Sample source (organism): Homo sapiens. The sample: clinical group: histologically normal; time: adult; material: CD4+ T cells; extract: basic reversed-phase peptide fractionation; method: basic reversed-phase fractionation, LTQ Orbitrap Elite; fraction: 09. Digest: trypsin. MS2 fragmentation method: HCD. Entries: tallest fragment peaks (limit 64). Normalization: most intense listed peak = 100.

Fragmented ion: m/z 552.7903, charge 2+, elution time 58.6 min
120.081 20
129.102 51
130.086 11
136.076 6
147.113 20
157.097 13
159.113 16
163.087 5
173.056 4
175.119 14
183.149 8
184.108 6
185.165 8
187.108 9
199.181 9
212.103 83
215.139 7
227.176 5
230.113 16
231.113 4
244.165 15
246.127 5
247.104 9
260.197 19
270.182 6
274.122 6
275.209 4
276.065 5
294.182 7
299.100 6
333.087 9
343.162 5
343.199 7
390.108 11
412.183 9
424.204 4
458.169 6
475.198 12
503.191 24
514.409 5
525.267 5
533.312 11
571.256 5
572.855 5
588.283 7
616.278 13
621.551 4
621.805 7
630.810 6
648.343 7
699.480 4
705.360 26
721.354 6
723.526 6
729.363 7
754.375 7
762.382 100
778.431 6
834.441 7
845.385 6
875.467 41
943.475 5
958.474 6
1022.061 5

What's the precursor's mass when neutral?
It comes to 1103.566 Da, via (m/z − 1.00728) × 2.

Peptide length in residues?
10 residues in total.

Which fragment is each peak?
147.113 (y1) | 260.197 (y2) | 533.312 (y4) | 648.343 (y5) | 705.360 (y6) | 762.382 (y7) | 875.467 (y8) | 230.113 (b2) | 343.199 (b3) | 845.385 (b8) | 958.474 (b9) | 129.102 (y1-H2O) | 130.086 (y1-NH3) | 212.103 (b2-H2O) | 173.056 (internal-GD) | 199.181 (internal-LL-CO) | 227.176 (internal-LL) | 246.127 (internal-C[Carbamidomethyl]L-CO) | 270.182 (internal-VLG) | 274.122 (internal-C[Carbamidomethyl]L) | 276.065 (internal-DC[Carbamidomethyl]) | 333.087 (internal-GDC[Carbamidomethyl]) | 343.162 (internal-LGGD) | 390.108 (internal-GGDC[Carbamidomethyl])

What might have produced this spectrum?
[Carbamyl]-SVLGGDC[Carbamidomethyl]LLK (very high, 99%)

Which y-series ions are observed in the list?
y1, y2, y4, y5, y6, y7 and y8.

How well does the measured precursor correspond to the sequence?
A theoretical m/z of 552.7895 puts the error at +1.4 ppm.

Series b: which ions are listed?
b2, b3, b8 and b9.